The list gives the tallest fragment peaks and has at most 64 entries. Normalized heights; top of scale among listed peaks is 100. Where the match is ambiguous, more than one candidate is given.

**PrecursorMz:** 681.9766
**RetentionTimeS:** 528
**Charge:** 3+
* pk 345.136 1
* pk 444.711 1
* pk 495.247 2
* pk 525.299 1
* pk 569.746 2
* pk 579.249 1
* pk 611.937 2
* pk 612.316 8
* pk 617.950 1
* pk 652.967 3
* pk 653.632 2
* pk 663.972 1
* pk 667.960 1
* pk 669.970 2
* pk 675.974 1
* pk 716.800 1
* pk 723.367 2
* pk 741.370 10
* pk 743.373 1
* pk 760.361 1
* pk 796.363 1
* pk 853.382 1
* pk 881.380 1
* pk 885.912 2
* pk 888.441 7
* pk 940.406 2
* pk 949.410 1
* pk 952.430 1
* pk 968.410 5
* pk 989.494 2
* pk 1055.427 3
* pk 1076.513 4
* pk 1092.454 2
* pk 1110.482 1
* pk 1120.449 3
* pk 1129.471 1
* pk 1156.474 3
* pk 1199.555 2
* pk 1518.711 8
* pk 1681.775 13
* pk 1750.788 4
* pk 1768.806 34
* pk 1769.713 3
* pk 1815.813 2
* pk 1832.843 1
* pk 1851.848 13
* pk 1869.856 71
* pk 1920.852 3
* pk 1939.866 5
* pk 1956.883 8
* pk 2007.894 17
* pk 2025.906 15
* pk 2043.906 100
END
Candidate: SSTSYNRGDSTFESKSYK
Est. probability: 99%
Alternative assignments: none
Modified residues: none
Matched intensity: 82%
Bonds covered: 14 of 17
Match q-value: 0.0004
Taxon: Homo sapiens
Measured neutral mass: 2042.908 Da
Peak assignments: 345.14 is b4-H2O, 495.25 is y8²⁺, 525.30 is y4, 569.75 is b11-H2O²⁺, 612.32 is y5, 652.97 is y17³⁺, 675.97 is prec-H2O³⁺, 716.80 is b13²⁺, 723.37 is y6-H2O, 741.37 is y6, 796.36 is b7, 853.38 is b8, 888.44 is y7, 940.41 is b17-H2O²⁺, 949.41 is b17²⁺, 968.41 is b9, 989.49 is y8, 1055.43 is b10, 1076.51 is y9, 1156.47 is b11, 1518.71 is y13, 1681.78 is y14, 1750.79 is y15-H2O, 1768.81 is y15, 1851.85 is y16-H2O, 1869.86 is y16, 1939.87 is y17-NH3, 1956.88 is y17, 2043.91 is prec

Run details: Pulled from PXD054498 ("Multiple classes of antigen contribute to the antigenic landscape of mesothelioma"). The sample analysed here came from Homo sapiens. Conditions of this sample: material: pleural effusion cells; clinical group: epithelioid malignant pleural mesothelioma; extract: HLA class I peptides (W6/32 immunoprecipitation). There was no protease digestion in this experiment. These spectra were measured on Bruker Daltonics timsTOF series.